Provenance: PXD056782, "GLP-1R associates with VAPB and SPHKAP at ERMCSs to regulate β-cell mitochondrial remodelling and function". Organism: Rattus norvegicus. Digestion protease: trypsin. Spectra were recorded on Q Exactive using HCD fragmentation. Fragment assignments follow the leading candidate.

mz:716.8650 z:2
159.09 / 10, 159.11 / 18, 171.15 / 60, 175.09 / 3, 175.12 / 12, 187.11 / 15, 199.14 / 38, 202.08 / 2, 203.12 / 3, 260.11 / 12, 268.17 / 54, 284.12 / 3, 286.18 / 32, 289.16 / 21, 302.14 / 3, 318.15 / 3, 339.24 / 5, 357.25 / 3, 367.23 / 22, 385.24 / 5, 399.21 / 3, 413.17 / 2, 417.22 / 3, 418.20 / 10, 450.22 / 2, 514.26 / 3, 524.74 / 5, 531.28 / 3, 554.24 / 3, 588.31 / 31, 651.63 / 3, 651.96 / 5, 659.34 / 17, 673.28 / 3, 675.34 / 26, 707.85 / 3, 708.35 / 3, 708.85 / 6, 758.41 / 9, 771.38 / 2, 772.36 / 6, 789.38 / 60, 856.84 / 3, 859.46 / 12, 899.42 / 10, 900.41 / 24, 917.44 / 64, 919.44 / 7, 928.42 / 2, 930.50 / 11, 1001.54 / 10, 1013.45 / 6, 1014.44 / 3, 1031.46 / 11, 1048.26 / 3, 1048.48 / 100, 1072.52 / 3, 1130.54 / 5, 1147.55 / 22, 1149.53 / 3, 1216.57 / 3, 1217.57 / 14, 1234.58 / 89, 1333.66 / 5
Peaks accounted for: y1 (175.12), y2 (289.16), y3 (418.20), y4 (531.28), y5 (588.31), y6 (675.34), y7 (789.38), y8 (917.44), y9 (1048.48), y9^2+ (524.74), y10 (1147.55), y11 (1234.58), y12 (1333.66), b2 (199.14), b3 (286.18), b4 (385.24), y4-NH3 (514.26), y7-H2O (771.38), y7-NH3 (772.36), y8-H2O (899.42), y8-NH3 (900.41), y8-H2O^2+ (450.22), y9-NH3 (1031.46), y11-H2O (1216.57), b3-H2O (268.17), b4-H2O (367.23), a2 (171.15), a4 (357.25), p-NH3^2+ (708.35), int VS-CO (159.11), int VS (187.11), int NS (202.08), int MQ (260.11), int SVM (318.15), int VSVM (417.22)
Best candidate: VVSVMQNSGLENR (confident)
PTMs: none
Chemical formula: C58H101N19O21S
Calculated monoisotopic mass: 1431.7140 Da
Intensity explained: 83%
Bonds covered: 12 of 12
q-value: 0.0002
From protein: Similar to expressed sequence AW413625 (Predicted) (Fam111a, A6I0E1)
Residues: 274-286
Species: Rattus norvegicus
Observed mass: 1431.715 Da
Order not fixed by the main ion series: none